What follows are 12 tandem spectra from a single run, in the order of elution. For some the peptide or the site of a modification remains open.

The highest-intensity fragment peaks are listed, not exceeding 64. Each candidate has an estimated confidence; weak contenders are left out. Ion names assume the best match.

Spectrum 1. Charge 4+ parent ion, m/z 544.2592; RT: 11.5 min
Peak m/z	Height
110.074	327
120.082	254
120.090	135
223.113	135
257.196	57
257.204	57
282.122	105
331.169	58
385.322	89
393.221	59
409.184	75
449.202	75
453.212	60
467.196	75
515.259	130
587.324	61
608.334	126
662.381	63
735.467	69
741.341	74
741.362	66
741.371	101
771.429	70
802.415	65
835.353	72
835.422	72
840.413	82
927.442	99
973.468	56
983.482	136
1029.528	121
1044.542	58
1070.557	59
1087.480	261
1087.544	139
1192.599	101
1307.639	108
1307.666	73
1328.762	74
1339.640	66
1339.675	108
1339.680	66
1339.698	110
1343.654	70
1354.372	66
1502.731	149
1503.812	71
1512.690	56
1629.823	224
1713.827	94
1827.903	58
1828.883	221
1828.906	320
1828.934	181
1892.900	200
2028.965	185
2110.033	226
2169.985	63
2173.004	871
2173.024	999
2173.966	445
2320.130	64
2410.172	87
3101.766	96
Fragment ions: imm. H at 110.074, imm. F at 120.082, b3 at 282.122, y5 at 515.259, y7-NH3 at 741.362, b7 at 835.353, y11 at 1192.599, y12 at 1339.675, y13 at 1502.731, y16-CH4SO at 1828.906, y16 at 1892.900
Top candidate: GSHSM(ox)RYFFTSVSRPGRGE
Estimated probability: 0.90
Error: -2.1 ppm
Bonds covered: 5 of 18
Neutral mass: 2173.008 Da
Residues the ladder does not order: G1-H3, S4-R6, F9-R14, P15-E19

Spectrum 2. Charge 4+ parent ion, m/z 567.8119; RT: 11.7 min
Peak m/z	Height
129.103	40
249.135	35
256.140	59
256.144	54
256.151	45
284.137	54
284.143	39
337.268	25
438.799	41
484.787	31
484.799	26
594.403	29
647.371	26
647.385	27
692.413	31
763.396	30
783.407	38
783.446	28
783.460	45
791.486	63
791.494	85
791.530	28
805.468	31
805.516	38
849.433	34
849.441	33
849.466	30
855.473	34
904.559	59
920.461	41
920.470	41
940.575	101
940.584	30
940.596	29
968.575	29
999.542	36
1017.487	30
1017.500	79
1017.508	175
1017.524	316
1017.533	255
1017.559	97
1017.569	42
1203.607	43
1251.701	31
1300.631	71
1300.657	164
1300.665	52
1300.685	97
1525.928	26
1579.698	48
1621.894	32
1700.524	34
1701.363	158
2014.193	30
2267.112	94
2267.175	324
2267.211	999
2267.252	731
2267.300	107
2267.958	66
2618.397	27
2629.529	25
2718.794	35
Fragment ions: b8(2+) at 484.787, b5 at 594.403, y5 at 647.385, b7-CH4SO at 791.486, y7 at 849.441, b7 at 855.473, y8 at 920.470, a8 at 940.575, b8 at 968.575, y9 at 1017.533, b17(2+) at 1017.569, y10 at 1203.607, b10 at 1251.701, y11 at 1300.665
Top candidate: VPRLKNM(ox)IPWPASDRKKSE
Estimated probability: 0.90
Error: -1.0 ppm
Bonds covered: 9 of 18
Neutral mass: 2267.218 Da
Residues the ladder does not order: V1-K5, N6-M7, S13-D14, R15-K17, S18-E19

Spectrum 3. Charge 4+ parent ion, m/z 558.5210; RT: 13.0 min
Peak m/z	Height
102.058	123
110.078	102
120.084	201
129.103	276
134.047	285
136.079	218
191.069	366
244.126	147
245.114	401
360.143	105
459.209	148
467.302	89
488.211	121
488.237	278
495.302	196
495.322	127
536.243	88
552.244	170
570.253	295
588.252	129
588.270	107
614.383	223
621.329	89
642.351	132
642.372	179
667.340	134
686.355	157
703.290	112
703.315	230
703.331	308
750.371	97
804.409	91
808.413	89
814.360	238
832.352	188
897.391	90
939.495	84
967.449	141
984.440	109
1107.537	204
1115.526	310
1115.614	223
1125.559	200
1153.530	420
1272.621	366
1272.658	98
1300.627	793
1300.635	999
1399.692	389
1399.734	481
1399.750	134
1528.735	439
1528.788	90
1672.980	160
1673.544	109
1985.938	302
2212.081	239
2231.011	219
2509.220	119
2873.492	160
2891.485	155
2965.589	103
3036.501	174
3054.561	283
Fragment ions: y2 at 245.114, y3 at 360.143, y4 at 488.237, b7 at 667.340, y6 at 703.331, b8 at 804.409, y7-H2O at 814.360, b11 at 1300.627, b12 at 1399.692, b13 at 1528.735
Top candidate: GSGSKHLHYWFVESQKDPE
Estimated probability: 0.90
Error: +4.7 ppm
Bonds covered: 8 of 18
Neutral mass: 2230.055 Da
Residues the ladder does not order: G1-L7, Y9-F11, S14-Q15, P18-E19

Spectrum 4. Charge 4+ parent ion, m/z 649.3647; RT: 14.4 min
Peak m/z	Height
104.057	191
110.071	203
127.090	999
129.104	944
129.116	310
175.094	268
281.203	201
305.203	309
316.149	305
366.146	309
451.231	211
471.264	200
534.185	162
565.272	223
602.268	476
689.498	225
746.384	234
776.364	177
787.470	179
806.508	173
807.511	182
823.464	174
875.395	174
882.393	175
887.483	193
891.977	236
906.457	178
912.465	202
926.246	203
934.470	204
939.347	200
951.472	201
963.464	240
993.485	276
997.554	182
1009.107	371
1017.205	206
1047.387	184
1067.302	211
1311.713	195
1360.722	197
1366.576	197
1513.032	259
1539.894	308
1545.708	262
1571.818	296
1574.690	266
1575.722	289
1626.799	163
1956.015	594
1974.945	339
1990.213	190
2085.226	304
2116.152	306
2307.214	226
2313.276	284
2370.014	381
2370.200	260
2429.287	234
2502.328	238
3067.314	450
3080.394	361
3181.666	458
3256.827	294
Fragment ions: b2(2+) at 129.104, b7 at 787.470, b16-H2O(2+) at 887.483, y18(2+) at 997.554
Top candidate: KKESKVSM(ox)SKNSKLLSTSAKRIQ
Estimated probability: 0.45
Also possible: IRMLLREIKNDRGGEDPNQKVI, 0.05; anything else, 0.50
The evidence is split between these peptides.
Neutral mass: 2593.430 Da

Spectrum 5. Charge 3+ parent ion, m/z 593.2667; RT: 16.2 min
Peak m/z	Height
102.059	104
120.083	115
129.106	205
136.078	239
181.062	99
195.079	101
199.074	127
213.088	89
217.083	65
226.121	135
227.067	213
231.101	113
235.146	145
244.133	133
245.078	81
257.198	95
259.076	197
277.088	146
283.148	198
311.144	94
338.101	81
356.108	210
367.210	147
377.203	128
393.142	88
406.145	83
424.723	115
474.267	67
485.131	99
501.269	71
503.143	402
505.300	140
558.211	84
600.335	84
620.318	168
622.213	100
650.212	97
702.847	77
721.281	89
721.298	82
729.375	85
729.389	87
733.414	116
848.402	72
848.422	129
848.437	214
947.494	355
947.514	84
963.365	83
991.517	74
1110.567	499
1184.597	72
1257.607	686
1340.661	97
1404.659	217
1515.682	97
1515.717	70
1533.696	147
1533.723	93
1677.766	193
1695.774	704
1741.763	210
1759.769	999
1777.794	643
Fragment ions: imm. F at 120.083, imm. Y at 136.078, a2 at 217.083, b2-H2O at 227.067, y2-H2O at 231.101, b2 at 245.078, b3-H2O at 356.108, y6(2+) at 367.210, y3 at 377.203, y7(2+) at 424.723, DKKE internal at 501.269, b4-H2O at 503.143, y4 at 505.300, y5 at 620.318, b5-H2O at 650.212, y11(2+) at 702.847, y6 at 733.414, y7 at 848.437, y8 at 947.514, y9 at 1110.567, y11 at 1404.659, y12-H2O at 1515.717, y12 at 1533.723, prec at 1777.794
Top candidate: EDEM(ox)FYVDLDKKET
Estimated probability: 0.99
Error: +1.1 ppm
Bonds covered: 9 of 13
Neutral mass: 1776.778 Da
Residues the ladder does not order: E1-D2, M4-F5, K12-T14

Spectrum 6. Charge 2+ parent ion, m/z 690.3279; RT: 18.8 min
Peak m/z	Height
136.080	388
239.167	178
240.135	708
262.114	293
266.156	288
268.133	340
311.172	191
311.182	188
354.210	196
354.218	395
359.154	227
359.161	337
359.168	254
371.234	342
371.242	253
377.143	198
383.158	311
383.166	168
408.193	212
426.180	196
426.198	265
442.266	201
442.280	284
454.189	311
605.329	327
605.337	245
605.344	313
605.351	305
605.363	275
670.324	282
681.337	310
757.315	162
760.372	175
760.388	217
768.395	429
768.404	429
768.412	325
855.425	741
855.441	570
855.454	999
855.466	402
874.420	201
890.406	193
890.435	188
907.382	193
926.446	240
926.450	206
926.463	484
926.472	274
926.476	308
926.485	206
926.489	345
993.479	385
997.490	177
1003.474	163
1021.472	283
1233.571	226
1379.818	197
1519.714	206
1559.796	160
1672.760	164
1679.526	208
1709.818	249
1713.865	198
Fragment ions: b2 at 262.114, y3 at 359.154, b3 at 377.143, b6 at 760.372, b7 at 874.420, y7 at 890.406, a8 at 993.479, b8-H2O at 1003.474, b8 at 1021.472, b10 at 1233.571
Top candidate: NFDLNRNFPDQ
Estimated probability: 0.90
Error: +10.6 ppm
Bonds covered: 7 of 10
Neutral mass: 1378.641 Da
Residues the ladder does not order: N1-F2, N5-R6, P9-D10

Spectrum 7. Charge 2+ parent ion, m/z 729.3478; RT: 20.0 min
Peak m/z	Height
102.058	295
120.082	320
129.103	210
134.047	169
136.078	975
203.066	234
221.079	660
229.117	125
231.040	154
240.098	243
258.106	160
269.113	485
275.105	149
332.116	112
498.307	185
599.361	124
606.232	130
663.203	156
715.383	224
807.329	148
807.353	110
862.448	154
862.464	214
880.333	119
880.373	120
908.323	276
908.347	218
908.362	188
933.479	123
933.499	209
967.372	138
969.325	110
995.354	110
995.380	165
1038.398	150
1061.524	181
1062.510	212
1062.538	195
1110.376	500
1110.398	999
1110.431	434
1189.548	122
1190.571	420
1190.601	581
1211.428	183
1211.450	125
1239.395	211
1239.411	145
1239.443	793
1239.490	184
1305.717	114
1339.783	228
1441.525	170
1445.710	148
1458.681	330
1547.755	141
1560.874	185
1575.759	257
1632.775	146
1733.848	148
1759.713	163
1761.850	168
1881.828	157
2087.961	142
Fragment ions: imm. F at 120.082, imm. Y at 136.078, y2 at 269.113, b5 at 498.307, b6 at 599.361, b10 at 1061.524
Top candidate: AAKNLTDFAEQYS
Estimated probability: 0.90
Error: -1.6 ppm
Bonds covered: 4 of 12
Neutral mass: 1456.681 Da
Residues the ladder does not order: A1-L5, D7-E10, Y12-S13

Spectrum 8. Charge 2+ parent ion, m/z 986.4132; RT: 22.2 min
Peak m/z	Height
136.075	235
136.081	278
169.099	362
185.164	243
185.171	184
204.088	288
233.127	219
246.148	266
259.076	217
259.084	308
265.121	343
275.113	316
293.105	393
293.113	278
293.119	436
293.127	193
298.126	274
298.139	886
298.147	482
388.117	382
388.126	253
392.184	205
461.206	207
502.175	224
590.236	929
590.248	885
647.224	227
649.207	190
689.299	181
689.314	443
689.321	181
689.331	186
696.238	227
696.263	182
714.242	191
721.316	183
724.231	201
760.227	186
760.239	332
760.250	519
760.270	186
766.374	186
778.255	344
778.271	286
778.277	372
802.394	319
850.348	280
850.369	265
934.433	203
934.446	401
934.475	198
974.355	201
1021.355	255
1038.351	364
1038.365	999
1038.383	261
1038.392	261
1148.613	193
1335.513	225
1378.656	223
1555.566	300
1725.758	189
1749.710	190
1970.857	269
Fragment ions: imm. Y at 136.075, y2 at 246.148, b2-H2O at 259.076, PAE internal at 298.139, b3-H2O at 388.117, YEV internal at 392.184, YPAE internal at 461.206, EENE internal at 502.175, PAEYE internal at 590.248, b5 at 649.207, PAEYEV internal at 689.314, PYPAEY internal at 721.316, b6-H2O at 760.250, y6 at 766.374, b6 at 778.255, y8 at 934.446, b8-NH3 at 1021.355, b8 at 1038.365, b11 at 1335.513
Top candidate: EM(ox)EENEPYPAEYEVIN
Estimated probability: 0.90
Error: +1.4 ppm
Bonds covered: 6 of 15
Neutral mass: 1970.812 Da
Residues the ladder does not order: E1-N5, P7-Y8, P9-A10, Y12-V14, I15-N16

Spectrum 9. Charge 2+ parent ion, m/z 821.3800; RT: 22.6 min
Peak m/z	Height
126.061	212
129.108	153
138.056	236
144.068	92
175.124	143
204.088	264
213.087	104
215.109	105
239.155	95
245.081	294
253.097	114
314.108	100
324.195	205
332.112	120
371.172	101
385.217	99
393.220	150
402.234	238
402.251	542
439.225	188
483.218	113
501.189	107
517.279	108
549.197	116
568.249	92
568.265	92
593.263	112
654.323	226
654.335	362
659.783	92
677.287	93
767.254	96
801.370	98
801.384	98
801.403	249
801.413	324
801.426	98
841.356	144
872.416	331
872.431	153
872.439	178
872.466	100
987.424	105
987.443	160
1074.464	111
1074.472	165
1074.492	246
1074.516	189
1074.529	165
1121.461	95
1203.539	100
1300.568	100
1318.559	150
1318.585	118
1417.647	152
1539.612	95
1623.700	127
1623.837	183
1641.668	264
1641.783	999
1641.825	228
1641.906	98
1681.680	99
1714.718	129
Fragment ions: b3 at 324.195, DES internal at 332.112, y3-NH3 at 385.217, y3 at 402.251, b4 at 439.225, y4 at 517.279, b5 at 568.265, y10-H2O(2+) at 593.263, y5 at 654.335, y11(2+) at 659.783, y6 at 801.403, b8 at 841.356, y7 at 872.439, y9 at 1074.492, y10 at 1203.539, y11-H2O at 1300.568, y11 at 1318.559, y12 at 1417.647
Top candidate: (pyro)-QLVDESDAFHDNLR
Estimated probability: 0.99
Error: +1.5 ppm
Bonds covered: 9 of 13
Neutral mass: 1640.745 Da
Residues the ladder does not order: Q1-L2, S6-D7, N12-R14

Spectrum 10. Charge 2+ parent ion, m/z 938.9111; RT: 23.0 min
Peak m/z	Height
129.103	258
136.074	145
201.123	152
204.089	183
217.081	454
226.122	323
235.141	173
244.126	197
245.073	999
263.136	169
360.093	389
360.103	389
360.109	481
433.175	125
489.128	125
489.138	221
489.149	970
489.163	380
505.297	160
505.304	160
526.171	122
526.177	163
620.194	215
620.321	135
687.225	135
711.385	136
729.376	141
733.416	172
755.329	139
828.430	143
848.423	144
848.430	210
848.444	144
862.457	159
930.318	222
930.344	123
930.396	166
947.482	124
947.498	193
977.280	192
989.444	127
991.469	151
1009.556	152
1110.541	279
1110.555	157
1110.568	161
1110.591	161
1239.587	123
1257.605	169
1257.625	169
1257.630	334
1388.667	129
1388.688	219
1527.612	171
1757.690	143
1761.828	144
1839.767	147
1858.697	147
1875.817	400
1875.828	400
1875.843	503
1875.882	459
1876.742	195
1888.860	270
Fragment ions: imm. Y at 136.074, a2 at 217.081, b2 at 245.073, b3 at 360.103, b4 at 489.149, y4 at 505.297, b5 at 620.194, y5 at 620.321, y6 at 733.416, y7 at 848.430, b7 at 930.318, prec-NH3(2+) at 930.396, y8 at 947.498, y9 at 1110.568, y10 at 1257.630, y11 at 1388.667
Top candidate: DEDEMFYVDLDKKET
Estimated probability: 0.99
Error: -0.4 ppm
Bonds covered: 10 of 14
Neutral mass: 1875.808 Da
Residues the ladder does not order: D1-E2, K12-T15

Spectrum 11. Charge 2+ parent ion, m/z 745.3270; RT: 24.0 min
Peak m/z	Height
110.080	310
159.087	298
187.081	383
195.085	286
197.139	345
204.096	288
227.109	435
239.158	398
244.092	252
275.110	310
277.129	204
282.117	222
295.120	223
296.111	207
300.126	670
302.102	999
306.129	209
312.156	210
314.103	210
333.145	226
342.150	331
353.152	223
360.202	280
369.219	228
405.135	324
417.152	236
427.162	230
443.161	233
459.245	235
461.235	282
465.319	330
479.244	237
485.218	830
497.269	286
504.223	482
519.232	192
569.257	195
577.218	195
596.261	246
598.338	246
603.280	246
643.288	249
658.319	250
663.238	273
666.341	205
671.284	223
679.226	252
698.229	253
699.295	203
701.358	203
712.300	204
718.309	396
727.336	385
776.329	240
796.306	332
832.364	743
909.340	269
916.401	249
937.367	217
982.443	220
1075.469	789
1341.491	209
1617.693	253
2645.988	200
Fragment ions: y3-H2O at 282.117, y3 at 300.126, b3 at 302.102, y5 at 504.223, y6 at 603.280, y12-H2O(2+) at 643.288, y7 at 718.309, y8 at 832.364, y10 at 1075.469
Top candidate: ADDLGWNDVGFHGS
Estimated probability: 0.99
Error: +8.4 ppm
Bonds covered: 7 of 13
Neutral mass: 1488.639 Da
Residues the ladder does not order: A1-D3, G5-W6, G10-F11, H12-S14

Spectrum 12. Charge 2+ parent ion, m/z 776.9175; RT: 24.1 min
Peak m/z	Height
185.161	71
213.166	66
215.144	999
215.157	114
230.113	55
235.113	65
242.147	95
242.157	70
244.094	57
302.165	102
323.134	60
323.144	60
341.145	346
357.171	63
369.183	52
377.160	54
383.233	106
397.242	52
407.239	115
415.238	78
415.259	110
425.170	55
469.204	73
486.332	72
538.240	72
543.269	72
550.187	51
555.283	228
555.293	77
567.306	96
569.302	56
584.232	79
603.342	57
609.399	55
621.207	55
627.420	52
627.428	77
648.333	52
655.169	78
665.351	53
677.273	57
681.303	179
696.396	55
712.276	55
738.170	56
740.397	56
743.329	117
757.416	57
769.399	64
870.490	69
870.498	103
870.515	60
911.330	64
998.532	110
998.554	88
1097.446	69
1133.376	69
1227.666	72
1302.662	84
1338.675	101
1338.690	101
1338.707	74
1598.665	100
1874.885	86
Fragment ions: b4-H2O at 383.233, y5-NH3 at 538.240, y5 at 555.283, b6-H2O at 609.399, b6 at 627.420, b8 at 870.490, b9 at 998.554, b12 at 1338.690
Top candidate: LVSTLIQDQPDQPV
Estimated probability: 0.90
Error: +3.9 ppm
Bonds covered: 4 of 13
Neutral mass: 1551.820 Da
Residues the ladder does not order: L1-I6, Q7-D8, P10-Q12, P13-V14

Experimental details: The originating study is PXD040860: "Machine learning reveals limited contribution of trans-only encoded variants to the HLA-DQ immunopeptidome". The sample derives from Homo sapiens. Experimental condition: run type: fraction series; strain: IHW09084; material: HLA-homozygous B lymphoblastoid cells; medium: RPMI with 15% fetal bovine serum and sodium pyruvate; extract: HLA-DQ-bound peptides (SPVL3 antibody affinity eluate); fraction: RP-HPLC fraction 21. Keep in mind that nobody digested this sample with a protease before measuring it. Analysis was carried out on TripleTOF 5600.